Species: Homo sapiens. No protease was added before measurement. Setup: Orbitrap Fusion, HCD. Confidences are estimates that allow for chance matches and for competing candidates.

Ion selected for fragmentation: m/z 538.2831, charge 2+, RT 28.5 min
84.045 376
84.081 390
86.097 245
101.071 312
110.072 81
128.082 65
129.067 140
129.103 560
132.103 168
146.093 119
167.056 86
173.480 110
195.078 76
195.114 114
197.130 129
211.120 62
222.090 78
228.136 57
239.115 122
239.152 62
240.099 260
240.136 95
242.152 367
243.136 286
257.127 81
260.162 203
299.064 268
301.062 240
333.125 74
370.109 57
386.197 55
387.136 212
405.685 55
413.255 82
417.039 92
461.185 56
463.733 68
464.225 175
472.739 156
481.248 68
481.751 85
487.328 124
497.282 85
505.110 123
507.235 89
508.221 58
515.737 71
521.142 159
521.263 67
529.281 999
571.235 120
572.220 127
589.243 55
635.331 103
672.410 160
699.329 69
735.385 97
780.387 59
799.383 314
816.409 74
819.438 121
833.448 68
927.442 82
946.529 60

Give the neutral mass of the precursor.
With 1.00728 as the proton mass, (m/z − 1.00728) × 2 = 1074.552 Da.

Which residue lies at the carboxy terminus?
Leucine or isoleucine, i.e. L/I.

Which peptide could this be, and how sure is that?
QQM[+15.9949]GQKVQL
Confidence in the match: near certain, 99%
Not ruled out: n/a

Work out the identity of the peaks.
parent-H2O^2 529.281 | K-NH3 immonium 84.081 | Q-NH3 immonium 84.045 | y2-H2O 242.152 | b7-NH3 799.383 | a1 101.071 | y2-NH3 243.136 | b2-NH3 240.099 | L/I immonium 86.097 | b3-NH3 387.136 | y2 260.162 | b8-NH3^2 464.225 | y1 132.103 | y6 672.410 | b8^2 472.739 | b5-NH3 572.220 | y4 487.328 | b2-H2O 239.115 | y7 819.438 | b5-H2O 571.235 | b8-NH3 927.442 | internal GQKV 413.255 | b2 257.127 | internal QM[+15.9949]G 333.125 | b7 816.409 | b6-H2O 699.329 | b8-H2O^2 463.733 | internal VQ 228.136 | b4 461.185 | b5 589.243

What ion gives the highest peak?
The ion observed at m/z 529.281 is parent-H2O^2. It represents the whole peptide after loss of water.

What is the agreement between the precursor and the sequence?
We calculate m/z 538.2819, so the error is +2.3 ppm.